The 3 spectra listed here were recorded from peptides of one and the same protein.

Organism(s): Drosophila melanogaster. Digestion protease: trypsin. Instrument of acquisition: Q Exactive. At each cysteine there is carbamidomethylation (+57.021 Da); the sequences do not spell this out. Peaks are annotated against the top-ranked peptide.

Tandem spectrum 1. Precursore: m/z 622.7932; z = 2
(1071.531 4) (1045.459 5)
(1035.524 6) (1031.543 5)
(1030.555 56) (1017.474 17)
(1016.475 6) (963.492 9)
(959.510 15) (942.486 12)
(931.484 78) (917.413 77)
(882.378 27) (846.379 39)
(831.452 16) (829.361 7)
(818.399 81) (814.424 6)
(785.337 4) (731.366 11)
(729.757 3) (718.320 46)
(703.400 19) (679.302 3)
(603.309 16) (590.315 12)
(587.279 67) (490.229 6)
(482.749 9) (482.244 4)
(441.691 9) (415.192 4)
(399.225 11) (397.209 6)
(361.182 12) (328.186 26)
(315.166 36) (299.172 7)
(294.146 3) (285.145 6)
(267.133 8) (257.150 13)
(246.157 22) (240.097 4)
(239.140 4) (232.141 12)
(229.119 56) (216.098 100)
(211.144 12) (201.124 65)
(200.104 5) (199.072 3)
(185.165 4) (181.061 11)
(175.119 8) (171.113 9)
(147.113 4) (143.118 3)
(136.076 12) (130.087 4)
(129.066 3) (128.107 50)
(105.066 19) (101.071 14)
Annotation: Imm-Q = 101.071 | y1 = 175.119 | a2 = 201.124 | b2 = 229.119 | y2 = 232.141 | y5(2+) = 294.146 | internal VAQ = 299.172 | b3 = 328.186 | y3 = 361.182 | b4 = 399.225 | y4 = 490.229 | y5 = 587.279 | y6 = 718.320 | y7-NH3 = 829.361 | y7 = 846.379 | y8 = 917.413 | y9 = 1016.475
Best candidate: DIVAQMPEEGR, probability 0.90

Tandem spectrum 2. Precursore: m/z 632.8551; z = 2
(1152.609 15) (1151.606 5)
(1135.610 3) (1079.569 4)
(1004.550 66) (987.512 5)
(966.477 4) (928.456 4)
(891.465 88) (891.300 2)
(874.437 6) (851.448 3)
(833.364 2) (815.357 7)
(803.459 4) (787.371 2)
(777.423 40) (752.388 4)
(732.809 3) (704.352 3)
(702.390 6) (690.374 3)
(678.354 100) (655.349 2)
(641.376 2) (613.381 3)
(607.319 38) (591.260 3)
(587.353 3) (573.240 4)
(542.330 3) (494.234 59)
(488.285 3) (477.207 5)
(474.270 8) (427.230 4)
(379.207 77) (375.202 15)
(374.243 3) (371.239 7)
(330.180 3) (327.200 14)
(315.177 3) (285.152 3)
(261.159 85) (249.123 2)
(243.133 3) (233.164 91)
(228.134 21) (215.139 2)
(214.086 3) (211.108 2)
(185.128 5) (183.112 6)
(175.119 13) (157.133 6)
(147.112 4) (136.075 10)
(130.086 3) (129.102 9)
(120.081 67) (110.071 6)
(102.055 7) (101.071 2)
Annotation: Imm-F = 120.081 | internal AL-CO = 157.133 | y1 = 175.119 | internal AL = 185.128 | internal LN = 228.134 | a2 = 233.164 | b2 = 261.159 | internal NVA = 285.152 | internal LNV = 327.200 | b3 = 374.243 | internal FLN = 375.202 | y3 = 379.207 | internal FLNV = 474.270 | y4-NH3 = 477.207 | b4 = 488.285 | y4 = 494.234 | b5 = 587.353 | y5 = 607.319 | y6 = 678.354 | y7 = 777.423 | y8-NH3 = 874.437 | y8 = 891.465 | y9 = 1004.550
Best candidate: IFLNVALN[+0.9840]GFR, probability 0.99

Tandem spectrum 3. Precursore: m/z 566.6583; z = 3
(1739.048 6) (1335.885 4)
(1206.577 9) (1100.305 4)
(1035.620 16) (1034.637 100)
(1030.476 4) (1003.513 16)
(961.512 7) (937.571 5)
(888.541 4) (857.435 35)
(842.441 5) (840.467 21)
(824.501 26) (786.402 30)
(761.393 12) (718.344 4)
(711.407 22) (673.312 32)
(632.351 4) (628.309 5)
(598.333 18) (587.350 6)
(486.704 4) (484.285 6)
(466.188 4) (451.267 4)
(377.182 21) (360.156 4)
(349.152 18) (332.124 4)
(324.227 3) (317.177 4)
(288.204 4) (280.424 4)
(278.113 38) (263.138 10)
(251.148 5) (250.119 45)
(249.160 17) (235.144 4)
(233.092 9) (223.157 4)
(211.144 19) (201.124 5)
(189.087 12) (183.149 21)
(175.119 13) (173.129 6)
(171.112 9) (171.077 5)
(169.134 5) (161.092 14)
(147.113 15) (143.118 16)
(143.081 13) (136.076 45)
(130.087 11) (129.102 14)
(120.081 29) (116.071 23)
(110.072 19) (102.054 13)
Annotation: Imm-H = 110.072 | y1-H2O = 129.102 | y1-NH3 = 130.087 | Imm-Y = 136.076 | y1 = 147.113 | a2 = 161.092 | b2-H2O = 171.077 | b2 = 189.087 | internal PLL = 324.227 | internal NYV = 377.182 | b4 = 466.188 | y4 = 484.285 | y5 = 598.333 | y6 = 711.407 | b7 = 761.393 | y7 = 824.501 | b8-NH3 = 857.435 | y8 = 937.571 | y9 = 1034.637
Best candidate: STNYVVPLLLNTHVK, probability 0.99

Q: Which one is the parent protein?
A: Dynein heavy chain at 62B (Dhc62B, Q7KVA7).